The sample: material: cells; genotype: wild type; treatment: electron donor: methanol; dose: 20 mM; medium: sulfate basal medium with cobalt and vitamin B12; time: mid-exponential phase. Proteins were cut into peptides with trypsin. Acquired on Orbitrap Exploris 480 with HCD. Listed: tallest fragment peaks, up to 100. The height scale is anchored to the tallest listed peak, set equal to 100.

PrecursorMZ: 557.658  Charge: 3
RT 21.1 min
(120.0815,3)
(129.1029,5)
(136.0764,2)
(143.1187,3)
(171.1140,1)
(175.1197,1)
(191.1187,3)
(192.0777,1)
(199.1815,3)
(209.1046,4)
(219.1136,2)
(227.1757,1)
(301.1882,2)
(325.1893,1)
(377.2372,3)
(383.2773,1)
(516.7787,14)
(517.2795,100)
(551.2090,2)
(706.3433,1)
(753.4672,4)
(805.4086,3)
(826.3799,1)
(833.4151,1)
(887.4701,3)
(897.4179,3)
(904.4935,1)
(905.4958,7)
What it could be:
1. AVYEKDVLPNLKPGK (90%)
Modifications: none
Elemental formula: C77H127N19O22
Theoretical neutral mass: 1669.9403 Da
Explained intensity: 13%
Backbone bonds with an ion: 5 of 14
Protein match: Ketol-acid reductoisomerase (NADP(+)) (ilvC, A0A4P6I1G9)
Location: 87-101
Neutral mass: 1669.952 Da
Order not fixed by the main ion series: A1-V2, Y3-D6, P9-K12, P13-K15
Peaks accounted for:
| m/z | ion |
|---|---|
| 301.1882 | y3+ |
| 753.4672 | y7+ |
| 377.2372 | y7++ |
| 171.1140 | b2+ |
| 706.3433 | b6+ |
| 805.4086 | b7+ |
| 129.1029 | y1-H2O+ |
| 143.1187 | a2+ |
| 136.0764 | Y immonium |